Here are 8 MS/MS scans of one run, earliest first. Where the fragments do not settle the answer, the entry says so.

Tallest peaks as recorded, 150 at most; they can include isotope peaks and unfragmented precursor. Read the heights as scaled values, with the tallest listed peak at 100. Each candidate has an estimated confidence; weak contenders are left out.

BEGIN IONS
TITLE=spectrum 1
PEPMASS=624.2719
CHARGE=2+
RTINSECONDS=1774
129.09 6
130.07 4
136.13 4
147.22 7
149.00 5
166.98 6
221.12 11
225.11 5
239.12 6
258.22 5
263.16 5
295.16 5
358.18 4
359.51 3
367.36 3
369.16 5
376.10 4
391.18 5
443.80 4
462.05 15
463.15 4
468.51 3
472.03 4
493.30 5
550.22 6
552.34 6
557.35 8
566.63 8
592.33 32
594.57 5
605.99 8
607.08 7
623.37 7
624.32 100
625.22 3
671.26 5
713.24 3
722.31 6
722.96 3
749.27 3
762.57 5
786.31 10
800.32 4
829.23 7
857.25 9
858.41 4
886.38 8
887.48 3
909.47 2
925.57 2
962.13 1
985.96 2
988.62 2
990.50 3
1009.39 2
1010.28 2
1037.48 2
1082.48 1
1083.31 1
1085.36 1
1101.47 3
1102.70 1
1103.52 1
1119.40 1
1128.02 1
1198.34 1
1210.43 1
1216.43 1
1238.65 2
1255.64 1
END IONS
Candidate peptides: {"DM[Oxidation]VHD[Carbamidomethyl]DAPFK": "about even, 55%", "DM[Oxidation]VH[Carbamidomethyl]DDAPFK": "less likely, 10%", "DM[Oxidation]VHDD[Carbamidomethyl]APFK": "less likely, 5%"}
Too few site-determining ions to place the modification firmly.
Ions assigned (best match): 147.22 = y1, 391.18 = y3, 462.05 = y4, 749.27 = y6, 886.38 = y7, 443.80 = y7(2+), 493.30 = y8(2+), 263.16 = b2, 671.26 = b5, 786.31 = b6, 857.25 = b7, 1101.47 = b9, 129.09 = y1-18, 463.15 = y4 iso1, 858.41 = b7 iso1, 887.48 = y7 iso1

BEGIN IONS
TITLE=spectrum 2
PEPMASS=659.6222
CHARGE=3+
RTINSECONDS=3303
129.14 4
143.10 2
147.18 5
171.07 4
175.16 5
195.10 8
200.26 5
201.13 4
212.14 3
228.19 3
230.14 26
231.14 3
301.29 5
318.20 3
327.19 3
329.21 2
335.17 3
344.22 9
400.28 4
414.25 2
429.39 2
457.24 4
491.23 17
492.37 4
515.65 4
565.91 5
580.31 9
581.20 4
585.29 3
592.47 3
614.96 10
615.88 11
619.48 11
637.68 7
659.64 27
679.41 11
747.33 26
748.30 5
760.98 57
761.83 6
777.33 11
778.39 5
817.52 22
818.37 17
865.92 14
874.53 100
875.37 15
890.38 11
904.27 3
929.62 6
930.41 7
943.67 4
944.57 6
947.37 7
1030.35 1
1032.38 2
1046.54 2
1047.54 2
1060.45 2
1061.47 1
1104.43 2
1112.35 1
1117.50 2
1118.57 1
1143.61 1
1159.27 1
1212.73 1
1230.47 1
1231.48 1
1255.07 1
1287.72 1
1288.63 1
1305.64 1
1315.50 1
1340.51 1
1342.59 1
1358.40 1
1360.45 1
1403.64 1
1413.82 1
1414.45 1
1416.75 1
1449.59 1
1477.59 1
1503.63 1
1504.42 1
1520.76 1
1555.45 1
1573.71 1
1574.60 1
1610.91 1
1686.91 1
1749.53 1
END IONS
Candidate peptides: {"TQNIYEMQEAGAQGVC[Carbamidomethyl]R, carrying a sodium ion in place of a proton (+21.982 Da) at an undetermined site": "highly likely, 90%"}
Ions assigned: 175.16 = y1, 335.17 = y2, 491.23 = y4, 619.48 = y5, 747.33 = y7, 947.37 = y9, 679.41 = y12(2+), 760.98 = y13(2+), 817.52 = y14(2+), 874.53 = y15(2+), 230.14 = b2, 344.22 = b3, 457.24 = b4, 515.65 = b8(2+), 580.31 = b9(2+), 1230.47 = b10, 615.88 = b10(2+), 318.20 = y2-17, 212.14 = b2-18, 327.19 = b3-17, 492.37 = y4 iso1, 748.30 = y7 iso1, 1231.48 = b10 iso1

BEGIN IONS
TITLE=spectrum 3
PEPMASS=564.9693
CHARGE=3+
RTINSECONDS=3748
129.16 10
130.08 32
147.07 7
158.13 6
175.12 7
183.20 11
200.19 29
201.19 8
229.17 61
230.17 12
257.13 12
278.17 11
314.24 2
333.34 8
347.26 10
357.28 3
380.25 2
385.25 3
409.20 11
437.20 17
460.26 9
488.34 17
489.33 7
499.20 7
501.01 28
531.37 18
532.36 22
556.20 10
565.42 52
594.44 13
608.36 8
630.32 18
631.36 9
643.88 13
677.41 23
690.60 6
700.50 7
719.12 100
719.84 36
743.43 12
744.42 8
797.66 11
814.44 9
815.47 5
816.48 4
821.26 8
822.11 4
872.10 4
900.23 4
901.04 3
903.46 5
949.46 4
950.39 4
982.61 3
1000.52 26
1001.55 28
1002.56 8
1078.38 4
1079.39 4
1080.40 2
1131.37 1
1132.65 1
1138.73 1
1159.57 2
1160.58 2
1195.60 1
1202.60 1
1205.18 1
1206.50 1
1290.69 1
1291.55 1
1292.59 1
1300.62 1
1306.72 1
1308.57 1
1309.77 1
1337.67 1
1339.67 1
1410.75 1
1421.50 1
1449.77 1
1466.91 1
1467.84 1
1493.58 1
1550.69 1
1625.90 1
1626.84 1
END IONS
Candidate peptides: {"[Delta:H(2)C(2)]-VMGNAGHPSSLKPIMK": "highly likely, 85%"}
Ions assigned: 147.07 = y1, 278.17 = y2, 488.34 = y4, 409.20 = y7(2+), 903.46 = y8, 1000.52 = y9, 501.01 = y9(2+), 690.60 = y13(2+), 719.12 = y14(2+), 257.13 = b2, 314.24 = b3, 499.20 = b5, 556.20 = b6, 347.26 = b7(2+), 130.08 = y1-17, 982.61 = y9-18, 594.44 = b12-18(2+), 229.17 = a2, 129.16 = y1-18 or b2(2+), 489.33 = y4 iso1

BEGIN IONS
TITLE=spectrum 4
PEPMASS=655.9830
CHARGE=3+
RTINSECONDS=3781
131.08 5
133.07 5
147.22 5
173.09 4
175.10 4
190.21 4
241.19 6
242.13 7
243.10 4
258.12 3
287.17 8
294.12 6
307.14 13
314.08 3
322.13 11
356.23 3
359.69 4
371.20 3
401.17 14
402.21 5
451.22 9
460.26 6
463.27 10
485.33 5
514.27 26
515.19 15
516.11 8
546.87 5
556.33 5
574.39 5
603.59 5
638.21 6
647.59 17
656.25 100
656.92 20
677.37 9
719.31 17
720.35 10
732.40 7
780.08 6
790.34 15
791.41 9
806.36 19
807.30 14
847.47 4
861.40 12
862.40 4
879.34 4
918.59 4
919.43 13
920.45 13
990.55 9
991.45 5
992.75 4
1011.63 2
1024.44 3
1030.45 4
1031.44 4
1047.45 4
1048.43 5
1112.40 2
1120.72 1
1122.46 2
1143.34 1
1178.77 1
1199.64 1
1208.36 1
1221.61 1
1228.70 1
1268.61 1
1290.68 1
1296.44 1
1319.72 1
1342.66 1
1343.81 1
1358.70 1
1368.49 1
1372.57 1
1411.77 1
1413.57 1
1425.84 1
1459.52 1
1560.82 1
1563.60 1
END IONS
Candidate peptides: {"[Carbamidomethyl]-TQNIYELQEAGAQGVC[Carbamidomethyl]K": "more likely than not, 75%"}
Ions assigned: 147.22 = y1, 307.14 = y2, 463.27 = y4, 719.31 = y7, 790.34 = y8, 460.26 = y9(2+), 287.17 = b2, 401.17 = b3, 514.27 = b4, 677.37 = b5, 806.36 = b6, 1560.82 = b14, 131.08 = a1, 919.43 = y9 or b7, 720.35 = y7 iso1, 791.41 = y8 iso1

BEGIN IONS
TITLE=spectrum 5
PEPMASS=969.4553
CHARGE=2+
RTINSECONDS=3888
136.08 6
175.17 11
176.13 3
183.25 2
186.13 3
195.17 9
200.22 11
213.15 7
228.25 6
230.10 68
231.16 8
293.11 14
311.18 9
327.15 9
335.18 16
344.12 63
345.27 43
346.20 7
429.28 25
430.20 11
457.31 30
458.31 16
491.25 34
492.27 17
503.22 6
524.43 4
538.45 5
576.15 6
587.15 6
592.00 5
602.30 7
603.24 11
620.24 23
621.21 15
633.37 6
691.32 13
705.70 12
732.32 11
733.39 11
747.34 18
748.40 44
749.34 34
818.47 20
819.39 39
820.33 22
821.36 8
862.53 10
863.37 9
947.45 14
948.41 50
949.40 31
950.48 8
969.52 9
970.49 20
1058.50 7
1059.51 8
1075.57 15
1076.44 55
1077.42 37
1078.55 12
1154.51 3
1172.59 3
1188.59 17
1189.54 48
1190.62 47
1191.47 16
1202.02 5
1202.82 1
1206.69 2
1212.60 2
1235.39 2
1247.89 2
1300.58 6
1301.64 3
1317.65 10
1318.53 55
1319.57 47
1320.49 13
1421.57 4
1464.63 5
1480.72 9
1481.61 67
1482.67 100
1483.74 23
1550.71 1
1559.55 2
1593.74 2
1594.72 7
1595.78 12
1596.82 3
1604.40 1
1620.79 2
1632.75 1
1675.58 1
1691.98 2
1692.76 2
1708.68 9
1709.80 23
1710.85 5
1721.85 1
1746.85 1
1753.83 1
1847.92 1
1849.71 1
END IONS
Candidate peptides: {"TQNIYELQEAGAQ[Deamidated]GVC[Carbamidomethyl]R": "highly likely, 90%"}
Ions assigned: 175.17 = y1, 335.18 = y2, 491.25 = y4, 691.32 = y6, 748.40 = y7, 819.39 = y8, 948.41 = y9, 1076.44 = y10, 1189.54 = y11, 1318.53 = y12, 1481.61 = y13, 1594.72 = y14, 1708.68 = y15, 230.10 = b2, 344.12 = b3, 457.31 = b4, 862.53 = b7, 1058.50 = y10-18, 1059.51 = y10-17, 1464.63 = y13-17, 213.15 = b2-17, 327.15 = b3-17, 732.32 = b6-17, 429.28 = a4, 603.24 = b5-17 or y5-17, 620.24 = y5 or b5, 136.08 = imm(Y), 820.33 = y8 iso1, 949.40 = y9 iso1, 1077.42 = y10 iso1, 1319.57 = y12 iso1

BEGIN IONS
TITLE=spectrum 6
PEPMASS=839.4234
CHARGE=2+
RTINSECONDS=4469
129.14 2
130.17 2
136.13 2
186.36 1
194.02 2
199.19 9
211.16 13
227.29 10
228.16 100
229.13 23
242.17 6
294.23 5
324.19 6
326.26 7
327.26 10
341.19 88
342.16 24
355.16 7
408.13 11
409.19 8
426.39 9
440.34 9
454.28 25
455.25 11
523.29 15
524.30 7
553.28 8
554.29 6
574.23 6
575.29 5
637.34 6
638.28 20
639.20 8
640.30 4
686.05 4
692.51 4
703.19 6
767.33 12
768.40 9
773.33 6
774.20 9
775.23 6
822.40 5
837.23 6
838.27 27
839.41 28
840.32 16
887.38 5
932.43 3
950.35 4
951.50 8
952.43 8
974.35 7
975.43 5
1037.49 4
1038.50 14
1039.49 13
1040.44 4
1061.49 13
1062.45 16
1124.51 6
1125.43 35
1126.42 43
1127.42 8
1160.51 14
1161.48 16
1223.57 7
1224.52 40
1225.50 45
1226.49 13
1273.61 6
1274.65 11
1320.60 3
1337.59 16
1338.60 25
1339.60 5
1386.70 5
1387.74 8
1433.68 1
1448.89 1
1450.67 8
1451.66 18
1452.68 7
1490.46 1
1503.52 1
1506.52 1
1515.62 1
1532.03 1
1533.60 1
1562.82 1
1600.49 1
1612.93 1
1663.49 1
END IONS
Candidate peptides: {"VQLIVSSIAEN[Deamidated]DNM[Oxidation]K": "more likely than not, 70%", "VQLIVSSIAENDN[Deamidated]M[Oxidation]K": "less likely, 25%"}
Too few site-determining ions to place the modification firmly.
Ions assigned (best match): 294.23 = y2, 408.13 = y3, 523.29 = y4, 638.28 = y5, 767.33 = y6, 951.50 = y8, 1038.50 = y9, 1125.43 = y10, 1224.52 = y11, 1337.59 = y12, 1450.67 = y13, 228.16 = b2, 341.19 = b3, 454.28 = b4, 553.28 = b5, 129.14 = y1-18, 1320.60 = y12-17, 1433.68 = y13-17, 211.16 = b2-17, 324.19 = b3-17, 822.40 = b8-18, 426.39 = a4, 524.30 = y4 iso1, 639.20 = y5 iso1

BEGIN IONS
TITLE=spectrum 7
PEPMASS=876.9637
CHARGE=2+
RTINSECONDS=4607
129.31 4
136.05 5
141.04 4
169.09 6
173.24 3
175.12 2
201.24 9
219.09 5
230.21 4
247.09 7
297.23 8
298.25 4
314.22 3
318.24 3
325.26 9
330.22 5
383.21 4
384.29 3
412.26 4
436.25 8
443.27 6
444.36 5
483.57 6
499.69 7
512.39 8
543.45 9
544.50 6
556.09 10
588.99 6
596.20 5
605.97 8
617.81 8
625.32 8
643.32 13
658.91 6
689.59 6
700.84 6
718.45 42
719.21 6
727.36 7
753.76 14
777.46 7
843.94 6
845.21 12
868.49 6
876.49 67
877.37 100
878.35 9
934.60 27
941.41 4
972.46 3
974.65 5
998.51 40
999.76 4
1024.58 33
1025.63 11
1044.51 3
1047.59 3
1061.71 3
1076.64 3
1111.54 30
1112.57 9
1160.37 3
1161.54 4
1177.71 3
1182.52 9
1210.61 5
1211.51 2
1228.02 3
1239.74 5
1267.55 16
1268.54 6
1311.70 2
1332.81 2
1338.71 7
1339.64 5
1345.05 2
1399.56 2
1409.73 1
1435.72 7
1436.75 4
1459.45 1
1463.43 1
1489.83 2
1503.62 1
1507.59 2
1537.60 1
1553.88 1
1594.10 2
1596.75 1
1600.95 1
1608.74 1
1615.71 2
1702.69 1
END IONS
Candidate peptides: {"VFAPAGVSPTVMNLH[Carbamidomethyl]R": "about even, 60%", "VFAPAGVSPTVM[Carbamidomethyl]NLHR": "less likely, 10%"}
Too few site-determining ions to place the modification firmly.
Ions assigned (best match): 175.12 = y1, 596.20 = y4, 727.36 = y5, 1024.58 = y8, 1111.54 = y9, 1210.61 = y10, 605.97 = y10(2+), 1267.55 = y11, 1338.71 = y12, 1435.72 = y13, 718.45 = y13(2+), 753.76 = y14(2+), 247.09 = b2, 318.24 = b3, 543.45 = b6, 1489.83 = y14-17, 219.09 = a2, 1025.63 = y8 iso1, 1112.57 = y9 iso1, 1211.51 = y10 iso1, 1268.54 = y11 iso1, 1339.64 = y12 iso1, 1436.75 = y13 iso1

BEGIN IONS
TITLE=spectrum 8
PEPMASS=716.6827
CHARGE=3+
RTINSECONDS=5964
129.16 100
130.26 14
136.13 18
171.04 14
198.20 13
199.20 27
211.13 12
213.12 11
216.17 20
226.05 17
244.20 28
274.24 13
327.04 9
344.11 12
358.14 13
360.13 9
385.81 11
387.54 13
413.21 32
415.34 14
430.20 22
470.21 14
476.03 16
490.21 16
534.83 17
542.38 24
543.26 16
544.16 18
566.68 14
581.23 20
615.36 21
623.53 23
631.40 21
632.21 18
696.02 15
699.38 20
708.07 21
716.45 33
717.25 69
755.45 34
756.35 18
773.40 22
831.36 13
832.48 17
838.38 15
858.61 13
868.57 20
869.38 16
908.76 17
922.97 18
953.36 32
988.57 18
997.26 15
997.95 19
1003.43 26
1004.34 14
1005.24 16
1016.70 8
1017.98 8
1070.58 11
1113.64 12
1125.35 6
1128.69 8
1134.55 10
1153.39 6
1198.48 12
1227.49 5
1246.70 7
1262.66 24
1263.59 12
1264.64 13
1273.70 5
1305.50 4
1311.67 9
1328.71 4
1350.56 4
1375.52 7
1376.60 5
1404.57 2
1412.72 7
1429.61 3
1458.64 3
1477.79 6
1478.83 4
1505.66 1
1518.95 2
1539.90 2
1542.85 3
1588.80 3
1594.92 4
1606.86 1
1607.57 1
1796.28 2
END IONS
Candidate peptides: {"[Carbamidomethyl]-VSADLETIQMTASLAM[Oxidation]HEK": "more likely than not, 70%", "[Carbamidomethyl]-VSADLETIQM[Oxidation]TASLAMHEK": "less likely, 5%"}
Too few site-determining ions to place the modification firmly.
Ions assigned (best match): 413.21 = y3, 631.40 = y5, 831.36 = y7, 1003.43 = y9, 1134.55 = y10, 1262.66 = y11, 953.36 = y17(2+), 244.20 = b2, 430.20 = b4, 773.40 = b7, 1246.70 = b11, 1404.57 = b13, 1588.80 = b15, 868.57 = b16(2+), 1458.64 = y13-18, 226.05 = b2-18, 755.45 = b7-18, 216.17 = a2, 129.16 = a1 or y1-18, 756.35 = b7-18 iso1, 1004.34 = y9 iso1, 1263.59 = y11 iso1

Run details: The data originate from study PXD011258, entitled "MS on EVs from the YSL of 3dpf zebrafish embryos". Sample origin: Danio rerio. The sample: material: extracellular vesicles. Enzyme used for proteolysis: trypsin. Instrument: LTQ Orbitrap; fragmentation: HCD. Fragments were measured at unit resolution, so match them within 0.5 m/z.